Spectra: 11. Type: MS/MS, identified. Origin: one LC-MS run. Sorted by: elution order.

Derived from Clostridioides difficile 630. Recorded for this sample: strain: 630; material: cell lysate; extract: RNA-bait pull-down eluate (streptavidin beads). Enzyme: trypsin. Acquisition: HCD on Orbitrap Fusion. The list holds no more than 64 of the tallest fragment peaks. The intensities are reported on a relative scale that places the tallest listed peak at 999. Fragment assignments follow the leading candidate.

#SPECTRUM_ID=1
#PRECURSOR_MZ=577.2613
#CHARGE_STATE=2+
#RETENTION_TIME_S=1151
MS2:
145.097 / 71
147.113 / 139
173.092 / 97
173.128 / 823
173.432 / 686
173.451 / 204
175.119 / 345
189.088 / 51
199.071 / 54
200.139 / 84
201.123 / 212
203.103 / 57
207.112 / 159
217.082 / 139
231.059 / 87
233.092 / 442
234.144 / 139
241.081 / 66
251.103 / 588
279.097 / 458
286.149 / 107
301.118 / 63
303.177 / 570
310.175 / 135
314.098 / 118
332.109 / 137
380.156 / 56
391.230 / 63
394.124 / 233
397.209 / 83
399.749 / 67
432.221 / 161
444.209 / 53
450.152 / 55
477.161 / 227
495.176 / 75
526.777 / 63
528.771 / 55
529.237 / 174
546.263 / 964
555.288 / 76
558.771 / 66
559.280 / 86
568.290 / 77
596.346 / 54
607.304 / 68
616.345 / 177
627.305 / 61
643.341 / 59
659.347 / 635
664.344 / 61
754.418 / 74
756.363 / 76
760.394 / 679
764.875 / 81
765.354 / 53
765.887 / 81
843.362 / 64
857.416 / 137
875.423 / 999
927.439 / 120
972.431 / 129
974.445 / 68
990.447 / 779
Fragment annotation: 175.119: y1, 303.177: y2, 432.221: y3, 546.263: y4, 659.347: y5, 760.394: y6, 875.423: y7, 990.447: y8, 279.097: b2, 394.124: b3, 495.176: b4, 286.149: y2-17, 529.237: y4-17, 857.416: y7-18, 972.431: y8-18, 477.161: b4-18, 251.103: a2, 189.088: int(DT-28), 199.071: int(DT-18), 217.082: int(DT), 231.059: int(DD), 314.098: int(DDT-18), 332.109: int(DDT), 444.209: int(DTIN)
Best hit: YDDTINEQR
Estimated confidence: secure, 99%
Could also be: -
Formula: C47H72N14O20; Calculated monoisotopic mass: 1152.5047 Da; Share of listed intensity explained: 60%

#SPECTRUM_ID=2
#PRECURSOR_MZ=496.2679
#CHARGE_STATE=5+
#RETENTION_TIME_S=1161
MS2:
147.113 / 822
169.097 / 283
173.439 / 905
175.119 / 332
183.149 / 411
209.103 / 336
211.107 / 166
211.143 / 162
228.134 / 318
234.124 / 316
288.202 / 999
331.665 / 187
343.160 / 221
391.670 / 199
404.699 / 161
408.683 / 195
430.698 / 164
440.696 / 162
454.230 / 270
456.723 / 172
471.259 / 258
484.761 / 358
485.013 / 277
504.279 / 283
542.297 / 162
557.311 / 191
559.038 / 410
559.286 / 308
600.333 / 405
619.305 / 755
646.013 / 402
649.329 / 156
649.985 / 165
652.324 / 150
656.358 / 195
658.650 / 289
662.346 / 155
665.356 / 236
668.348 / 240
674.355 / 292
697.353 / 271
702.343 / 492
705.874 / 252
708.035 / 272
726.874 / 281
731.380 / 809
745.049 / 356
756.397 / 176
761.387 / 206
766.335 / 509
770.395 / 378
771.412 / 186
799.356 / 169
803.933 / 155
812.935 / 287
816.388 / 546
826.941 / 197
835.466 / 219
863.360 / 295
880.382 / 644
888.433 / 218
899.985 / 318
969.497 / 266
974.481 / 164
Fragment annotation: 147.113: y1, 665.356: y12^2, 835.466: y15^2, 557.311: y15^3, 899.985: y16^2, 600.333: y16^3, 646.013: y17^3, 708.035: y19^3, 471.259: b4, 542.297: b5, 404.699: b7^2, 656.358: y6-18, 826.941: y15-17^2, 211.143: b2-17, 454.230: b4-17, 331.665: b6-17^2, 343.160: int(VQD)
Best hit: KVQDAHEAIRPTSVDRTPESIK
Estimated confidence: probable, 90%
Could also be: -
Formula: C105H177N33O36; Calculated monoisotopic mass: 2476.3034 Da; Share of listed intensity explained: 23%
Probably mixed in: INM(ox)DTDLR [z=2] - 175.119: y1, 228.134: b2, 288.202: y2, 504.279: y4, 619.305: y5, 766.335: y6, 880.382: y7

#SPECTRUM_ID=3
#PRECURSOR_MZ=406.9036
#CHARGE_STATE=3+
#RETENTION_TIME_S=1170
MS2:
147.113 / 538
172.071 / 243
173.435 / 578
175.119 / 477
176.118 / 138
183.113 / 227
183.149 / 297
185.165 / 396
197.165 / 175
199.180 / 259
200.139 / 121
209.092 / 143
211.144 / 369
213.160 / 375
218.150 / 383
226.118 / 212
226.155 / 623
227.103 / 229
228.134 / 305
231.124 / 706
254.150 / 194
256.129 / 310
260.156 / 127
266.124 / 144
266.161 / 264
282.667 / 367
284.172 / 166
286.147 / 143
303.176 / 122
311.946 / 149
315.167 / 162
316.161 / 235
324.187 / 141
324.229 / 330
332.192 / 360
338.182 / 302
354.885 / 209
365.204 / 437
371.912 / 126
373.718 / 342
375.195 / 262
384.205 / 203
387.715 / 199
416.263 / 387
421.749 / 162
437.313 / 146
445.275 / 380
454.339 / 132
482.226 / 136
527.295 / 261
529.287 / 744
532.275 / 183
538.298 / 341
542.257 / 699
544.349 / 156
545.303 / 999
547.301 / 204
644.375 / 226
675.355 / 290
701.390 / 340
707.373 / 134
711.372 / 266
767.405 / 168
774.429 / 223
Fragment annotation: 147.113: y1, 218.150: y2, 332.192: y3, 445.275: y4, 544.349: y5, 547.301: b5, 675.355: b6, 338.182: b6^2, 774.429: b7, 387.715: b7^2, 200.139: y2-18, 315.167: y3-17, 529.287: b5-18, 254.150: a3
Best hit: (pyro)-QGIKHQVLNAK
Estimated confidence: secure, 99%
Could also be: -
Formula: C54H91N17O15; Calculated monoisotopic mass: 1217.6881 Da; Share of listed intensity explained: 23%

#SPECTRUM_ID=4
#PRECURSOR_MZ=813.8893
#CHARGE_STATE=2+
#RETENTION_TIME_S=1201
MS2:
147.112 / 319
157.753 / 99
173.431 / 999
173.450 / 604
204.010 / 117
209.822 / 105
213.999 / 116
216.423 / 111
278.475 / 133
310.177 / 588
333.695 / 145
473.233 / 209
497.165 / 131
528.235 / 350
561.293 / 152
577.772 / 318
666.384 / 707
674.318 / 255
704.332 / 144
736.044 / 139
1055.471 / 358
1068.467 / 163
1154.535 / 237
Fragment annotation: 147.112: y1, 310.177: y2, 473.233: y3, 1068.467: y8, 1055.471: b9, 528.235: b9^2, 1154.535: b10, 577.772: b10^2, 497.165: int(HDED)
Best hit: KTESLHDEDVYYK
Estimated confidence: probable, 90%
Could also be: -
Formula: C72H107N17O26; Calculated monoisotopic mass: 1625.7573 Da; Share of listed intensity explained: 41%

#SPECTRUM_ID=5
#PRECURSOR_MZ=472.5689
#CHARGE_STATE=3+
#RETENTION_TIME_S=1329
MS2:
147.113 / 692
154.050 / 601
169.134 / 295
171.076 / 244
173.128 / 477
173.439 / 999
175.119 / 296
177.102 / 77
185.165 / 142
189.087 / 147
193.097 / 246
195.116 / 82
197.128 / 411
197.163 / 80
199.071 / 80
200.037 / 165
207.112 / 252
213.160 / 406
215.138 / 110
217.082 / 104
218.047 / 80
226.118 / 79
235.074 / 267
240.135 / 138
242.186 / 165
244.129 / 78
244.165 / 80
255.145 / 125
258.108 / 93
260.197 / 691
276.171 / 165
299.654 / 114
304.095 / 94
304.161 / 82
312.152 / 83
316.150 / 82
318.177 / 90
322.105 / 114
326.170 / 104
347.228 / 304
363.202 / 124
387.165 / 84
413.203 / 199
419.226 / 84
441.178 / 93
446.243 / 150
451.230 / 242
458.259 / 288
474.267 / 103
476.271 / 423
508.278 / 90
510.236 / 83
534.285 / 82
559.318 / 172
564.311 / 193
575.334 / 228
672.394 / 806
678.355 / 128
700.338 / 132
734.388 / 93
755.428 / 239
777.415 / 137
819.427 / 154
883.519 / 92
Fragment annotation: 147.113: y1, 260.197: y2, 347.228: y3, 476.271: y4, 575.334: y5, 672.394: y6, 819.427: y7, 474.267: y8^2, 235.074: b2, 322.105: b3, 242.186: y2-18, 458.259: y4-18, 755.428: y7-64, 883.519: y8-64, 171.076: b2-64, 258.108: b3-64, 304.095: b3-18, 316.150: int(VES), 326.170: int(PVE), 363.202: int(SFK), 413.203: int(PVES), 510.236: int(M(ox)SFK)
Best hit: SM(ox)SFKM(ox)PVESLK
Estimated confidence: secure, 99%
Could also be: -
Formula: C61H102N14O20S2; Calculated monoisotopic mass: 1414.6836 Da; Share of listed intensity explained: 42%

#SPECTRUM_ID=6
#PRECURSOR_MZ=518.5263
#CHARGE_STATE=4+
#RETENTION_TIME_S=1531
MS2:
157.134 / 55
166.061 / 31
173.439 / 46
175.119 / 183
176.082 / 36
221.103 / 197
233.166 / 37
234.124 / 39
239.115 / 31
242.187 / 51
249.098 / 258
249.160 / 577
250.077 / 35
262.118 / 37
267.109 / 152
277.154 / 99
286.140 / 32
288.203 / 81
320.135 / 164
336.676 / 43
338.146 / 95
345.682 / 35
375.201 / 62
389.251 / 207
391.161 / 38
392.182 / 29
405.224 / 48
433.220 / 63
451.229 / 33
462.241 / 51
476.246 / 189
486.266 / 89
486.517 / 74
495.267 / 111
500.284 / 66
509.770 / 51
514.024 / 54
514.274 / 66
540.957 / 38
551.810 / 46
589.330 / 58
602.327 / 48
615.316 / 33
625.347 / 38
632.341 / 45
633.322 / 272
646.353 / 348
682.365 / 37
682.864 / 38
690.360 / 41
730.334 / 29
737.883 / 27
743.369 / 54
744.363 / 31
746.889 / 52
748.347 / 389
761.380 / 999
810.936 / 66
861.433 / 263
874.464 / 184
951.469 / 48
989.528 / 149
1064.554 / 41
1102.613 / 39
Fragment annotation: 175.119: y1, 288.203: y2, 389.251: y3, 633.322: y5, 748.347: y6, 861.433: y7, 989.528: y8, 495.267: y8^2, 1102.613: y9, 551.810: y9^2, 625.347: y10^2, 682.365: y11^2, 746.889: y12^2, 810.936: y13^2, 540.957: y13^3, 602.327: y15^3, 267.109: b2, 338.146: b3, 451.229: b4, 500.284: y4-18, 615.316: y5-18, 730.334: y6-18, 486.266: y8-18^2, 737.883: y12-18^2, 249.098: b2-18, 320.135: b3-18, 433.220: b4-18, 690.360: b6-18, 345.682: b6-18^2, 951.469: b8-18, 1064.554: b9-18, 239.115: a2, 514.024: prec-18^4, 514.274: prec-17^4, 234.124: int(NF-28), 242.187: int(LK), 262.118: int(NF), 391.161: int(ENF), 682.864: y11^2 iso1
Best hit: EHALKENFIKIDDETLR
Estimated confidence: secure, 99%
Could also be: -
Formula: C91H147N25O30; Calculated monoisotopic mass: 2070.0746 Da; Share of listed intensity explained: 51%
Probably mixed in: YLDGLTAER [z=2] - 277.154: b2, 375.201: y3, 392.182: b3, 476.246: y4, 589.330: y5, 646.353: y6, 761.380: y7, 874.464: y8

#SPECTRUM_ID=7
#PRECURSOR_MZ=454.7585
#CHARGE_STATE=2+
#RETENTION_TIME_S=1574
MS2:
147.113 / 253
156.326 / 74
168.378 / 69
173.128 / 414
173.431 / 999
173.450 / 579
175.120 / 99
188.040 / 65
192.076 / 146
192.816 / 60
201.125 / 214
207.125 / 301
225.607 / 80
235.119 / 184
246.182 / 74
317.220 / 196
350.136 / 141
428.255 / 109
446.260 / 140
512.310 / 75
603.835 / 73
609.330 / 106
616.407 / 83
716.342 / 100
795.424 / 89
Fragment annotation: 147.113: y1, 317.220: y3, 446.260: y4, 609.330: y5, 795.424: y7, 201.125: b2, 428.255: y4-18, 173.128: a2, 350.136: int(YEG)
Best hit: LSVYEGLK
Estimated confidence: secure, 99%
Could also be: -
Formula: C42H69N9O13; Calculated monoisotopic mass: 907.5015 Da; Share of listed intensity explained: 35%

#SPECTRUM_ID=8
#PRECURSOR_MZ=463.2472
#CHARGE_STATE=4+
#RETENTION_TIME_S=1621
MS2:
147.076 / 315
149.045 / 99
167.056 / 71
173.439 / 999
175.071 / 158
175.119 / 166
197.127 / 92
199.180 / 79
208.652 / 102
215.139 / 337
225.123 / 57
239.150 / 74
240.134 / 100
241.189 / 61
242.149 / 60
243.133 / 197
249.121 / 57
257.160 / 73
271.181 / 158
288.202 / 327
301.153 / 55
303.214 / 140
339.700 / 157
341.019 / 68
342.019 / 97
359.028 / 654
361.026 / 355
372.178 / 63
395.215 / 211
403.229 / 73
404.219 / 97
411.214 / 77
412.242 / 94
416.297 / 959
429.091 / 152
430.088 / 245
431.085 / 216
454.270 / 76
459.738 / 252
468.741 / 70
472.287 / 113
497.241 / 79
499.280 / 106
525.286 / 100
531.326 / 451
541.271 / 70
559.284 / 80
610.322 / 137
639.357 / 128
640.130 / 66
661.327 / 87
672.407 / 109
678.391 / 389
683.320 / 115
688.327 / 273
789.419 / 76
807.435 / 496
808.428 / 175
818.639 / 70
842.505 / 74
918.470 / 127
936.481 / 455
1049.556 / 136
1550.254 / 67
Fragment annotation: 303.214: y2, 416.297: y3, 208.652: y3^2, 531.326: y4, 678.391: y5, 339.700: y5^2, 807.435: y6, 404.219: y6^2, 936.481: y7, 468.741: y7^2, 1049.556: y8, 525.286: y8^2, 175.071: b2, 559.284: b5, 688.327: b6, 257.160: y4-18^2, 789.419: y6-18, 395.215: y6-18^2, 918.470: y7-18, 459.738: y7-18^2, 541.271: b5-18, 147.076: a2, 215.139: int(EI-28), 225.123: int(EI-18), 243.133: int(EI), 372.178: int(LEE)
Best hit: SSQKQEILEEFDIRK
Estimated confidence: secure, 99%
Could also be: -
Formula: C80H132N22O28; Calculated monoisotopic mass: 1848.9581 Da; Share of listed intensity explained: 50%

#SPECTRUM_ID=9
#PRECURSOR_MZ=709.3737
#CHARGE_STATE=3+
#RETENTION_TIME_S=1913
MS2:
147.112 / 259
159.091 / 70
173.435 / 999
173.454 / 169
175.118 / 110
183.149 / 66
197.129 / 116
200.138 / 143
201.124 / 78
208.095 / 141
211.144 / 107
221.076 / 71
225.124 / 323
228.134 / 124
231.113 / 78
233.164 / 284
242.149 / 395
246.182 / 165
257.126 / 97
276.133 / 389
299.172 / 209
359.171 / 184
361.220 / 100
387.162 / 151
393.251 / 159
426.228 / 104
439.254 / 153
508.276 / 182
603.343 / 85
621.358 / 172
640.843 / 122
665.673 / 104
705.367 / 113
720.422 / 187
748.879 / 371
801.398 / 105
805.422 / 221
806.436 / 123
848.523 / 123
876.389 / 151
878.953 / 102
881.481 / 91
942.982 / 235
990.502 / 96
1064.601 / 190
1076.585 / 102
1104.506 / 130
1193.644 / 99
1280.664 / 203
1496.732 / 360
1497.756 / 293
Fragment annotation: 147.112: y1, 246.182: y2, 393.251: y3, 197.129: y3^2, 508.276: y4, 621.358: y5, 720.422: y6, 848.523: y7, 1064.601: y9, 1193.644: y10, 1280.664: y11, 640.843: y11^2, 705.367: y12^2, 1496.732: y13, 748.879: y13^2, 805.422: y14^2, 878.953: y15^2, 942.982: y17^2, 242.149: b2, 299.172: b3, 990.502: b18^2, 603.343: y5-18, 225.124: b2-17, 801.398: b15-17^2, 201.124: int(IS), 257.126: int(QGA), 276.133: int(GAF)
Best hit: LQGAFISESESEKVIDFVK
Estimated confidence: secure, 99%
Could also be: -
Formula: C96H152N22O32; Calculated monoisotopic mass: 2125.0943 Da; Share of listed intensity explained: 56%

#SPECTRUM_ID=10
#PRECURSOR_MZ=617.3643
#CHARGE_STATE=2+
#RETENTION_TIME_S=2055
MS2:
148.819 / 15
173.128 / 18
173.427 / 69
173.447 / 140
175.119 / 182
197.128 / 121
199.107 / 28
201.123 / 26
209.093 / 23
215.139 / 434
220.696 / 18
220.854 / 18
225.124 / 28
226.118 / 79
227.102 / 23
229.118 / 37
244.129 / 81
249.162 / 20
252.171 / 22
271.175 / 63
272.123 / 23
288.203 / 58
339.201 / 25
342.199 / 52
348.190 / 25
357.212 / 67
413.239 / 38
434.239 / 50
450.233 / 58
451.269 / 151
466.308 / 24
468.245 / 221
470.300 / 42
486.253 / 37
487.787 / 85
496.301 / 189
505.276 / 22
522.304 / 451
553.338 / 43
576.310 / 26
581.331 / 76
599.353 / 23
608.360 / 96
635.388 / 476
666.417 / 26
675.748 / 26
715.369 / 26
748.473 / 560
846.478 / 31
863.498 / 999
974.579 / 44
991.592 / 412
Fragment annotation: 175.119: y1, 288.203: y2, 451.269: y3, 522.304: y4, 635.388: y5, 748.473: y6, 863.498: y7, 991.592: y8, 496.301: y8^2, 486.253: b4, 271.175: y2-17, 434.239: y3-17, 505.276: y4-17, 846.478: y7-17, 487.787: y8-17^2, 225.124: b2-18, 468.245: b4-18, 581.331: b5-18, 215.139: a2, 608.360: prec-18^2, 201.123: int(DL-28), 229.118: int(DL), 244.129: int(KD), 348.190: int(LAY), 357.212: int(IKD), 413.239: int(DLLA), 470.300: int(IKDL)
Best hit: EIKDLLAYLR
Estimated confidence: secure, 99%
Could also be: -
Formula: C57H96N14O16; Calculated monoisotopic mass: 1232.7129 Da; Share of listed intensity explained: 83%

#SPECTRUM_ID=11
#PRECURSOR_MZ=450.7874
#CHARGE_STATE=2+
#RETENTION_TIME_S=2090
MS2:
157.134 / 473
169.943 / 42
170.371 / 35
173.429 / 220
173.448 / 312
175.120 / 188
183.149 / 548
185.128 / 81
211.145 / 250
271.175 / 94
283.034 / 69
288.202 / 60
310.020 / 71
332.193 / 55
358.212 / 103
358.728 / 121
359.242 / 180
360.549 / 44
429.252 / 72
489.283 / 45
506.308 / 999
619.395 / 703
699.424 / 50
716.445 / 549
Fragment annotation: 175.120: y1, 288.202: y2, 359.242: y3, 506.308: y4, 619.395: y5, 716.445: y6, 358.728: y6^2, 185.128: b2, 271.175: y2-17, 489.283: y4-17, 699.424: y6-17, 157.134: a2, 183.149: int(LP-28), 211.145: int(LP), 358.212: int(PLF), 429.252: int(PLFA)
Best hit: ALPLFALR
Estimated confidence: secure, 99%
Could also be: -
Formula: C44H73N11O9; Calculated monoisotopic mass: 899.5593 Da; Share of listed intensity explained: 84%